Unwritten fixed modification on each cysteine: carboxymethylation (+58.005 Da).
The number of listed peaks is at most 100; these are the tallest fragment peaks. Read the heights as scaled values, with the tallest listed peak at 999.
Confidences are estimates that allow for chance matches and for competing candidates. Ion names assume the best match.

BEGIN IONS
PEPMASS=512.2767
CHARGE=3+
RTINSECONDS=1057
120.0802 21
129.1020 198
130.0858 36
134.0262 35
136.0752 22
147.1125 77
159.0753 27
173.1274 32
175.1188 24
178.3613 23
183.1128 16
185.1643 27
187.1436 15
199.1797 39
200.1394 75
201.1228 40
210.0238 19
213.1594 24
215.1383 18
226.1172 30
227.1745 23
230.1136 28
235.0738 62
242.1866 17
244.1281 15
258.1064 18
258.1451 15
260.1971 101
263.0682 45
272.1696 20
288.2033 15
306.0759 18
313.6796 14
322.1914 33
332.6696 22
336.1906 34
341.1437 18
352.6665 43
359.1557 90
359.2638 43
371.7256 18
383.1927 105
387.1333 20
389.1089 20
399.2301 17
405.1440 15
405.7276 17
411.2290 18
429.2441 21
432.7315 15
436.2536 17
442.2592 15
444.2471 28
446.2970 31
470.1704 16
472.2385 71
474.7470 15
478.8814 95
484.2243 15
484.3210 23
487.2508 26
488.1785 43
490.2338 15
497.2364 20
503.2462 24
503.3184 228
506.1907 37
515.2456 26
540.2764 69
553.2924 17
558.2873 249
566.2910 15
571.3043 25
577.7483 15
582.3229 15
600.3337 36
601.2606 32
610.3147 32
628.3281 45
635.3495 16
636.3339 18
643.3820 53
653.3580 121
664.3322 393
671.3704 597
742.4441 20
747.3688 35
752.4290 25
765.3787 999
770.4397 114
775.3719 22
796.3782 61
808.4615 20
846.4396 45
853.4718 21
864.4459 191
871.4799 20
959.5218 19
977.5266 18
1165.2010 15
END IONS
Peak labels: 147.1125 [y(1) +K], 260.1971 [y(2) +L], 359.2638 [y(3) +V], 446.2970 [y(4) +S], 503.3184 [y(5) +G], 664.3322 [y(6) +C], 332.6696 [y(6)^2], 765.3787 [y(7) +T], 383.1927 [y(7)^2], 864.4459 [y(8) +V], 432.7315 [y(8)^2], 977.5266 [y(9) +L], 200.1394 [b(2) +AK], 429.2441 [b(5) +TGA], 558.2873 [b(6) +E], 671.3704 [b(7) +L], 336.1906 [b(7)^2], 770.4397 [b(8) +V], 871.4799 [b(9) +T], 129.1020 [y(1)-H2O], 130.0858 [y(1)-NH3], 242.1866 [y(2)-H2O], 215.1383 [y(4)-NH3^2], 747.3688 [y(7)-H2O], 846.4396 [y(8)-H2O], 959.5218 [y(9)-H2O], 183.1128 [b(2)-NH3], 411.2290 [b(5)-H2O], 540.2764 [b(6)-H2O], 653.3580 [b(7)-H2O], 752.4290 [b(8)-H2O], 853.4718 [b(9)-H2O], 742.4441 [a(8)], 159.0753 [internal-TG], 173.1274 [internal-VT-CO], 185.1643 [internal-LV-CO], 201.1228 [internal-VT], 213.1594 [internal-LV], 226.1172 [internal-GSV-H2O], 230.1136 [internal-TGA], 235.0738 [internal-TC-CO], 244.1281 [internal-GSV], 258.1064 [internal-GAE], 263.0682 [internal-TC], 306.0759 [internal-CGS], 359.1557 [internal-TGAE], 405.1440 [internal-CGSV]
Rank 1: AKTGAELVTCGSVLK [very strong]
Chemical formula: C65H115N17O23S; Theoretical neutral mass: 1533.8072 Da; Precursor error: +0.7 ppm; Intensity explained: 76%; Backbone bonds with an ion: 11 of 14; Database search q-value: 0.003; From protein: Stromal cell-derived factor 2-like protein 1 (SDF2L1, Q9HCN8); Position in protein: 29-43; Species: Homo sapiens

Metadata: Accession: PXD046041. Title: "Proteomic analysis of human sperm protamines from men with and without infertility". Derived from Homo sapiens. Experimental condition: material: sperm; extract: acid-extracted protamines, gel bands of protamine 1 and 2. Digestion was done with trypsin. Spectra were acquired on Orbitrap Fusion Lumos.